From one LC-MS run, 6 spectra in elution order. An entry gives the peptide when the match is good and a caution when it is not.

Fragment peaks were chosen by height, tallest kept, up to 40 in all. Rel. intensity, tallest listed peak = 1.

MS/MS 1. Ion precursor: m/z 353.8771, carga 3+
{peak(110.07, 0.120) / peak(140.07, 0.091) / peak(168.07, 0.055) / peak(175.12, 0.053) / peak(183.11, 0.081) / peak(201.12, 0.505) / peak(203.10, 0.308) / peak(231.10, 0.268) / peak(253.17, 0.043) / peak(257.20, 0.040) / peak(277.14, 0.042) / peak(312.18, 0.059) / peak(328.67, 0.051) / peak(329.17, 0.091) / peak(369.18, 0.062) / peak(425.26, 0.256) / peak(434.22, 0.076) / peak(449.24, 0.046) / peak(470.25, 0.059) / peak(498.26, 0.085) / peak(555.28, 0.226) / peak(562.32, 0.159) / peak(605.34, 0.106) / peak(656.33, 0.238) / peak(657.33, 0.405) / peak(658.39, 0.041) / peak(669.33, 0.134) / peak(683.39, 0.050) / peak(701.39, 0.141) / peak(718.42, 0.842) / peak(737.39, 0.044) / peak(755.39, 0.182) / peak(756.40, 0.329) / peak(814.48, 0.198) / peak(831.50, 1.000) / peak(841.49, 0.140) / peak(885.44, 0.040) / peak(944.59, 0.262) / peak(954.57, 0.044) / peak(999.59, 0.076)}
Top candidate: DLLRHHRI
Conf.: 0.50
Could also be: DLIRHHRI (0.50)
Leucine and isoleucine cannot be told apart here.
Fragment ions, taking the likeliest candidate: 831.50: y6, 718.42: y5, 201.12: a2, 944.59: y7, 425.26: y3, 814.48: y6-NH3, 755.39: b6-NH3, 562.32: y4, 701.39: y5-NH3, 110.07: H immonium

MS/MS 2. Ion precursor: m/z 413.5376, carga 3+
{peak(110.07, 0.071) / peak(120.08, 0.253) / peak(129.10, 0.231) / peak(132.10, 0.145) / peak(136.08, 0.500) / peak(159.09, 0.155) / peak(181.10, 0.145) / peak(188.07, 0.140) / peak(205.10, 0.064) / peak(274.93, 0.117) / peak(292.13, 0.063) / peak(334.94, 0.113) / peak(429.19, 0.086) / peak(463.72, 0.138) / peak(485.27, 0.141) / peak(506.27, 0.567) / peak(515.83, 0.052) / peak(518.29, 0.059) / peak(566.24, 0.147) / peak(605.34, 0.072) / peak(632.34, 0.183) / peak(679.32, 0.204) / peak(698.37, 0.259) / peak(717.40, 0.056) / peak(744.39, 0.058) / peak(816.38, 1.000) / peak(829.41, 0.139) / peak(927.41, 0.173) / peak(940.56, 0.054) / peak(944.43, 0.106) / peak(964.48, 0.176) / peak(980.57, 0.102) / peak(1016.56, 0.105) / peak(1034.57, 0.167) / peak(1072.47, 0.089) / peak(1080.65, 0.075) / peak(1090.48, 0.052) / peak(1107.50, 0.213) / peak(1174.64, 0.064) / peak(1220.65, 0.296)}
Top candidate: YQHIRMYDL
Conf.: 0.90
Could also be: n/a
Fragment ions: 136.08: Y immonium, 698.37: b5, 1107.50: b8, 679.32: y5-H2O, 566.24: RMYD internal, 132.10: y1, 829.41: b6, 429.19: b3, 110.07: H immonium, 292.13: b2, 1090.48: b8-NH3

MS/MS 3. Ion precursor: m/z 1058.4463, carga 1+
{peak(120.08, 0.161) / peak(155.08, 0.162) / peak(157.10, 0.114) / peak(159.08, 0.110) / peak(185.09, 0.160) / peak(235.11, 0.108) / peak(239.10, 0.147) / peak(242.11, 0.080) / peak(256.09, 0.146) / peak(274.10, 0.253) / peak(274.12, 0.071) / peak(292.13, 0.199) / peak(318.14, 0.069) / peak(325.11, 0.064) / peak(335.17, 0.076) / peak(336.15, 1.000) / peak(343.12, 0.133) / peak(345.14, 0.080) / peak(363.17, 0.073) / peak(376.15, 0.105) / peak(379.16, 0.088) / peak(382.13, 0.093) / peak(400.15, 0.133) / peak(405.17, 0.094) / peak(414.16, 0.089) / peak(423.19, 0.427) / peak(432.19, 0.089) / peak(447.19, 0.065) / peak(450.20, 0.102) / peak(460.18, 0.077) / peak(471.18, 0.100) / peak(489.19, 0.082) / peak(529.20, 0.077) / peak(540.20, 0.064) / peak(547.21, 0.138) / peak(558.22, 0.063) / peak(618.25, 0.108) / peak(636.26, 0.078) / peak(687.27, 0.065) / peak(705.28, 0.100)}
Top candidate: ASDASGFSPGY
Conf.: 0.98
Could also be: n/a
Fragment ions: 336.15: y3, 423.19: y4, 274.10: b3, 292.13: SGF internal, 155.08: PG internal, 120.08: F immonium, 185.09: SP internal, 239.10: y2, 157.10: SP-CO internal, 159.08: b2, 235.11: FS internal, 618.25: b7-H2O, 705.28: b8-H2O, 471.18: b6-H2O, 405.17: y4-H2O, 414.16: b5-H2O, 379.16: SGFS internal, 489.19: b6, 345.14: b4, 242.11: SPG internal, 636.26: b7, 363.17: ASGF internal, 274.12: SGF-H2O internal, 318.14: y3-H2O

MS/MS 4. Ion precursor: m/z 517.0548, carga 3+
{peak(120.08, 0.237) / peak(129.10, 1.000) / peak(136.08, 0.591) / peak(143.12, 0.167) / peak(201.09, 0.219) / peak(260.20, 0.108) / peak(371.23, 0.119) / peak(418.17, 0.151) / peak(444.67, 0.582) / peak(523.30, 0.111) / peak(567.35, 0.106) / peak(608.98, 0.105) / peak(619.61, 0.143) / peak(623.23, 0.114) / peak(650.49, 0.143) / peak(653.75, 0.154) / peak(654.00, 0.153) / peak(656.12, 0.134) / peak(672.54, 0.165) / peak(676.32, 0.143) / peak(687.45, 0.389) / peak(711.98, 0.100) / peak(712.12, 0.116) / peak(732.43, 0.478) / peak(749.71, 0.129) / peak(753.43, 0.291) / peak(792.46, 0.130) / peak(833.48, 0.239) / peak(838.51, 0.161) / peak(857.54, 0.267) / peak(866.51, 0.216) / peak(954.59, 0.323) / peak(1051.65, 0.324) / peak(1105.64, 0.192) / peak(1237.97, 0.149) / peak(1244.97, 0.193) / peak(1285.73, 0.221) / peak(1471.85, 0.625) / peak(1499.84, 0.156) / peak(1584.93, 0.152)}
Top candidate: unassigned

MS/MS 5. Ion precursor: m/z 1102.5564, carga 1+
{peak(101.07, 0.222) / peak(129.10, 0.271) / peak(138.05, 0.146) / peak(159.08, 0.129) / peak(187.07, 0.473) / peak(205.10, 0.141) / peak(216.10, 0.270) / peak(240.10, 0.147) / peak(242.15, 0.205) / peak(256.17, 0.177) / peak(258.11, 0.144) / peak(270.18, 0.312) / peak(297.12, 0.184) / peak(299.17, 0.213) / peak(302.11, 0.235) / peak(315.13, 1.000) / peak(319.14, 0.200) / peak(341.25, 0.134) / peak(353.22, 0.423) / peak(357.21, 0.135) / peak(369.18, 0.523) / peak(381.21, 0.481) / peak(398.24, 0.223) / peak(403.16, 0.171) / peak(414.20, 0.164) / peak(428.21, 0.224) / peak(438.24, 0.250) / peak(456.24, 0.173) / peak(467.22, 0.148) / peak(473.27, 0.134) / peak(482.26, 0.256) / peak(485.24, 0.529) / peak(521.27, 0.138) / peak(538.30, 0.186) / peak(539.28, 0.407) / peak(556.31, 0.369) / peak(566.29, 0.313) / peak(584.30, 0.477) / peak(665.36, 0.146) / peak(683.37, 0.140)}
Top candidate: GEQLGVVTNW
Conf.: 0.99
Could also be: n/a
Fragment ions: 315.13: b3, 485.24: b5, 584.30: b6, 187.07: b2, 556.31: a6, 566.29: b6-H2O, 270.18: LGV internal, 428.21: b4, 398.24: QLGV internal, 101.07: Q immonium, 299.17: QLG internal, 319.14: y2, 256.17: GVV internal, 467.22: b5-H2O, 665.36: b7-H2O, 205.10: y1, 683.37: b7, 357.21: GVVT internal, 159.08: a2

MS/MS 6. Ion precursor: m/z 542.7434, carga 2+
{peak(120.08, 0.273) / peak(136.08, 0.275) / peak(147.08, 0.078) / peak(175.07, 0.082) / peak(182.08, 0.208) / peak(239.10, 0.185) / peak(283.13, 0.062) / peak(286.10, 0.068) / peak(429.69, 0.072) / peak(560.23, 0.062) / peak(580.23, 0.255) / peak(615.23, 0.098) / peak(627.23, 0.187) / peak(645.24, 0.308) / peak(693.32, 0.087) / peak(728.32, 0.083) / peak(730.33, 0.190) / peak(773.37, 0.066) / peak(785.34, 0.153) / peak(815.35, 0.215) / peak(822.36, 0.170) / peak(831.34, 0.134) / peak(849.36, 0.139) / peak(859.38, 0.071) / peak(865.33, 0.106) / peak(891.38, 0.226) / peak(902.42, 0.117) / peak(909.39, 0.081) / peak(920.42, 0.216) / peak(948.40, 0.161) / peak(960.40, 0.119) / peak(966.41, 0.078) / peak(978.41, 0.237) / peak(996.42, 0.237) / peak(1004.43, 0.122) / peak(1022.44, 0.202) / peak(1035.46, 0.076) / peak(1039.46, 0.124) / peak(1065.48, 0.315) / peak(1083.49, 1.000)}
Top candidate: no reliable match

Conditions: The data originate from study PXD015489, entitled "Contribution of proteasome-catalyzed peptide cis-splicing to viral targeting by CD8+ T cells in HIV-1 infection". The biological source of the sample is Homo sapiens. The study asks whether proteasome-catalyzed peptide cis-splicing generates HLA class I-bound HIV-1 epitopes on infected cells. HLA-I peptides were immunoprecipitated from HIV-1-infected and uninfected human cell lines (C8166 T cells and CD4.221 single HLA allele transfectants) and sequenced de novo by LC-MS/MS to find spliced viral peptides. The peptides were analyzed without enzymatic digestion. The mass spectrometer was Orbitrap Fusion Lumos.